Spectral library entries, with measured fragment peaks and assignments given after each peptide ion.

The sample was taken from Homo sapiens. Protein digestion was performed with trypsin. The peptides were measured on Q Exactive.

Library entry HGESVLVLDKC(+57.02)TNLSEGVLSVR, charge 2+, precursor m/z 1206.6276
482.236|25 "a5", 492.220|41 "b5-H2O", 510.231|47 "b5", 595.320|31 "a6", 605.304|27 "b6-H2O", 623.315|114 "b6",
630.393|55 "y6", 694.389|37 "a7", 704.372|30 "b7-H2O", 722.384|130 "b7", 835.467|67 "b8", 846.467|56 "y8",
950.494|121 "b9", 959.553|30 "y9", 1073.595|45 "y10", 1078.590|31 "b10", 1129.600|21, 1174.642|85 "y11",
1316.652|19 "y12-H2O", 1334.672|225 "y12", 1444.749|24 "y13-H2O", 1462.767|405 "y13", 1559.776|36 "y14-H2O", 1566.798|23 "b14",
1577.793|358 "y14", 1672.858|43 "y15-H2O", 1690.876|509 "y15", 1771.925|25 "y16-H2O", 1782.867|27 "b16", 1789.943|308 "y16",
1885.024|22 "y17-H2O", 1903.027|252 "y17", 2002.100|47 "y18", 2089.130|100 "y19", 2218.156|25, 2218.173|36 "y20",
2275.197|94 "y21", 2376.231|37, 2394.241|196, 2412.255|999 "p"
ID confidence: firm